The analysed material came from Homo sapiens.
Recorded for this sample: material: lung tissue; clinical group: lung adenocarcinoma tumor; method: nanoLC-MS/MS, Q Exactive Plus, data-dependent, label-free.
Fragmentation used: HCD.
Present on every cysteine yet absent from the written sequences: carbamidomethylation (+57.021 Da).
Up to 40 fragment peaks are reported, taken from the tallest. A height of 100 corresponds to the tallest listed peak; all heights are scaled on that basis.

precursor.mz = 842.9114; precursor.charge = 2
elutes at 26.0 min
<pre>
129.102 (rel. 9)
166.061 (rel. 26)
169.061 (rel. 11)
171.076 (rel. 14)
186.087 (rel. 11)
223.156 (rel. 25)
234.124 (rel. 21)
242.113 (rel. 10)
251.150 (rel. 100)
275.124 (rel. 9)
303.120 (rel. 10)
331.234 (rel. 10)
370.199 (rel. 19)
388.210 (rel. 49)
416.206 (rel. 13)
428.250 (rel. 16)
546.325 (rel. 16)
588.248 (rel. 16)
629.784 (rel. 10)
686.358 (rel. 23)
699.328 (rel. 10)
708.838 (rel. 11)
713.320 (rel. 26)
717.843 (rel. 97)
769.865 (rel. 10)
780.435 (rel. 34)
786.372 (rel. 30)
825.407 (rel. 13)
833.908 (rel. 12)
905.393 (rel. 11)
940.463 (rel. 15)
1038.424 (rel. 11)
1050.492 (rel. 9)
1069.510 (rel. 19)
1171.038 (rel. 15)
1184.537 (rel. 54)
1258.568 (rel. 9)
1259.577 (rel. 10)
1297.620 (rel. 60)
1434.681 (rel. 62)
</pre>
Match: IHHLDECPHSQALK [very high]
Elemental formula: C72H113N23O22S
Matched intensity: 73%
Taxon: Homo sapiens
Precursor neutral mass: 1683.808 Da
Annotated peaks: 129.10 y1-H2O, 223.16 a2, 251.15 b2, 275.12 internal-HH, 331.23 y3, 370.20 b3-H2O, 388.21 b3, 546.33 y5, 708.84 y12-H2O^2+, 713.32 b12^2+, 717.84 y12^2+, 769.87 b13^2+, 780.44 y7, 786.37 y13^2+, 833.91 precursor-H2O^2+, 905.39 b7, 940.46 y8, 1069.51 y9, 1184.54 y10, 1297.62 y11, 1434.68 y12